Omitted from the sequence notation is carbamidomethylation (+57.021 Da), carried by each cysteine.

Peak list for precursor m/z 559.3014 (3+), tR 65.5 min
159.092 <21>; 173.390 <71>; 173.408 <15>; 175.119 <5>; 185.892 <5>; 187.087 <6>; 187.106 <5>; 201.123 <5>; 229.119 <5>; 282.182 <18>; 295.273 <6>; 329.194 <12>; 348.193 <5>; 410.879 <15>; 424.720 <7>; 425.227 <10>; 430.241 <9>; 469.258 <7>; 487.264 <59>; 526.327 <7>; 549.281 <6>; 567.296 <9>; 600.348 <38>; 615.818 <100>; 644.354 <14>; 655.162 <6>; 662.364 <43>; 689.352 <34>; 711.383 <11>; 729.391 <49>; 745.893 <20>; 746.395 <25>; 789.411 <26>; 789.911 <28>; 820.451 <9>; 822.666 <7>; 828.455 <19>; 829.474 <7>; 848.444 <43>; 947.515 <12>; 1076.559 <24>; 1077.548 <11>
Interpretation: HPQSVLWVELGTGPR, 99%
Formula: C76H118N22O21
Error: -1.1 ppm
Matched intensity: 48%
Bonds covered: 9 of 14
Observed mass: 1674.882 Da
Peaks accounted for: {"175.119": "y1", "329.194": "y3", "430.241": "y4", "487.264": "y5", "600.348": "y6", "729.391": "y7", "828.455": "y8", "549.281": "b5", "662.364": "b6", "848.444": "b7", "424.720": "b7++", "947.515": "b8", "1076.559": "b9", "469.258": "y5-H2O", "711.383": "y7-H2O", "644.354": "b6-H2O", "820.451": "a7", "187.106": "int SV", "201.123": "int VE-CO", "229.119": "int VE", "159.092": "imm W"}

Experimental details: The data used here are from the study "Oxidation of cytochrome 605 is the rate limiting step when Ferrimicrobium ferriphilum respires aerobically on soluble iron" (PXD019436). Origin (species): Ferrimicrobium acidiphilum DSM 19497. Conditions of this sample: run type: fraction series; strain: DSM 19497; material: cells; fraction: basic reverse phase fraction 01. Digest: trypsin. Peptides were fragmented with HCD and the spectra were recorded on Orbitrap Fusion.